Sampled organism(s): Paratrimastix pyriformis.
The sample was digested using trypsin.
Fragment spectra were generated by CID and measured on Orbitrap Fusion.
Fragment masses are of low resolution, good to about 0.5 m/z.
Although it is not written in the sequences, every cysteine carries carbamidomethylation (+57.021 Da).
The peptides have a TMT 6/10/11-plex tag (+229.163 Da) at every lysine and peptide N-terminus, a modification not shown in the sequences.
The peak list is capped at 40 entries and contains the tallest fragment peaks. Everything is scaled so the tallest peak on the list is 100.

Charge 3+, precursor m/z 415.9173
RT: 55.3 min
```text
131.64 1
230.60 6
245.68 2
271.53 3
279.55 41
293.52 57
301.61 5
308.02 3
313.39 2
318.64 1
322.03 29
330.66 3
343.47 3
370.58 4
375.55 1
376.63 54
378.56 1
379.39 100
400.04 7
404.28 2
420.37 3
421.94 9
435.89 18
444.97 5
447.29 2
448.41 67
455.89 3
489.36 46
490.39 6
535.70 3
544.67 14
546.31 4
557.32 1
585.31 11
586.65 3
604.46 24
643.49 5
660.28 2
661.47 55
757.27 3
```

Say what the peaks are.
{"y1 +K": 376.63, "y2 +L": 489.36, "y3 +D": 604.46, "y4 +G": 661.47, "y5²⁺ +H": 400.04, "b2 +AF": 448.41, "b3 +H": 585.31, "b3²⁺": 293.52, "b4²⁺ +G": 322.03, "b5 +D": 757.27, "b5²⁺": 379.39, "b6²⁺ +L": 435.89, "y4-H2O": 643.49, "a2": 420.37, "y2 13C": 490.39}

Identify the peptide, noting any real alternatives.
AFHGDLK (firm, 99%)